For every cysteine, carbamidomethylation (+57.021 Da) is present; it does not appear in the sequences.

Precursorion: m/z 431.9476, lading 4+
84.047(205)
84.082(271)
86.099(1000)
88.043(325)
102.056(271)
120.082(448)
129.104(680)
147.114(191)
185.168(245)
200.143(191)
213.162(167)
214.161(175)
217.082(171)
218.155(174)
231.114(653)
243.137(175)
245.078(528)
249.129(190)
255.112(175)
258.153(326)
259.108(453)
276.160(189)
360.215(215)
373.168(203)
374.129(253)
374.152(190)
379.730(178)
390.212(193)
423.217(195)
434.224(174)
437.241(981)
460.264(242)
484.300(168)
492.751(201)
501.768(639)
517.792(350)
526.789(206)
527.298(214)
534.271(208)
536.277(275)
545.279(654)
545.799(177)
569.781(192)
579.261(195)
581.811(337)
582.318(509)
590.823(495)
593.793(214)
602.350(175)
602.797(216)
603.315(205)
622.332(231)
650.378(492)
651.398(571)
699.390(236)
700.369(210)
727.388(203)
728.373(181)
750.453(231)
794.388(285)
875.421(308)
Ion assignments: y1+ = 147.114 | y2+ = 276.160 | y5+ = 602.350 | y6++ = 379.730 | y7++ = 437.241 | y8++ = 501.768 | y9++ = 545.279 | y10++ = 602.797 | y1-H2O+ = 129.104 | y3-NH3+ = 373.168 | y8-H2O++ = 492.751 | y9-H2O++ = 536.277 | y10-H2O++ = 593.793 | b2-H2O+ = 259.108 | b3-H2O+ = 374.129 | a1+ = 102.056 | Imm-K-NH3 = 84.082 | Imm-L/I = 86.099 | Imm-F = 120.082
Candidates, best first:
* EFDEDSEDRLVNEK (0.99)
Calculated mass: 1723.7537 Da
Mass error: +4.4 ppm
Explained intensity: 40%
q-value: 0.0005
Precursor neutral mass: 1723.761 Da
Order not fixed by the main ion series: E1-E4, L10-N12

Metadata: The sample material stems from Homo sapiens. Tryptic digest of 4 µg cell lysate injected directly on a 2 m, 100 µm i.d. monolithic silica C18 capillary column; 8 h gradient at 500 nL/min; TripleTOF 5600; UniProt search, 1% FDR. The peptides come from proteins digested with trypsin. Instrument used: TripleTOF 5600.